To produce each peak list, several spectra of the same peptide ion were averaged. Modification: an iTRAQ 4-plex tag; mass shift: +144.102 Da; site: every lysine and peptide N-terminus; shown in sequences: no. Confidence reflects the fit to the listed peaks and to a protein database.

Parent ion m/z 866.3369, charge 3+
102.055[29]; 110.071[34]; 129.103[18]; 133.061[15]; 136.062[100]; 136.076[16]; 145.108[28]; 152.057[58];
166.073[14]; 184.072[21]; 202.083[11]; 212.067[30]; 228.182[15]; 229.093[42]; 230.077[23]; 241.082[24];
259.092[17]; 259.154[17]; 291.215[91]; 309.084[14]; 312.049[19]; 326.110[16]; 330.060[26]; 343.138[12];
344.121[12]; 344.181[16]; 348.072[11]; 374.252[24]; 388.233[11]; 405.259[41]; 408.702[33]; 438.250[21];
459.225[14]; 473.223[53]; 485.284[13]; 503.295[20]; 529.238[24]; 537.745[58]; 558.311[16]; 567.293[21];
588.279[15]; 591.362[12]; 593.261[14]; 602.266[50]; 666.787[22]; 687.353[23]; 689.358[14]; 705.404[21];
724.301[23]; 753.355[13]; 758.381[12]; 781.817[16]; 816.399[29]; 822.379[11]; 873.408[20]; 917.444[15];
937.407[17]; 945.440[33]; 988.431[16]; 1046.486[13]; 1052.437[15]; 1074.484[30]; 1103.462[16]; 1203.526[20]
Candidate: RGAEEEEEEEDDDS[+79.9663]GEEM[+15.9949]K
Assignment confidence: 0.99
PTMs: phosphorylation on S14 and oxidation on M18
Monoisotopic mass: 2595.9887 Da
Matched intensity: 52%
Bonds covered: 13 of 18
Interpreted peaks:
291.215 → y1
537.745 → b8++
473.223 → b7++
602.266 → b9++
408.702 → b6++
945.440 → b7
1074.484 → b8
816.399 → b6
102.055 → imm E
145.108 → tag ion
374.252 → y2-CH4SO
241.082 → int. EE-H2O
724.301 → b11++
687.353 → b5
666.787 → b10++
567.293 → y3
438.250 → y2
503.295 → y3-CH4SO
1203.526 → b9
259.092 → int. EE
937.407 → y7-H3PO4
344.181 → b5++
558.311 → b4
781.817 → b12++
917.444 → a7
1052.437 → y8-H3PO4
593.261 → b9-H2O++
689.358 → y5-CH4SO
753.355 → y5
1046.486 → a8
822.379 → y6-H3PO4

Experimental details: The specimen is from Plasmodium falciparum. Fragmentation used: HCD.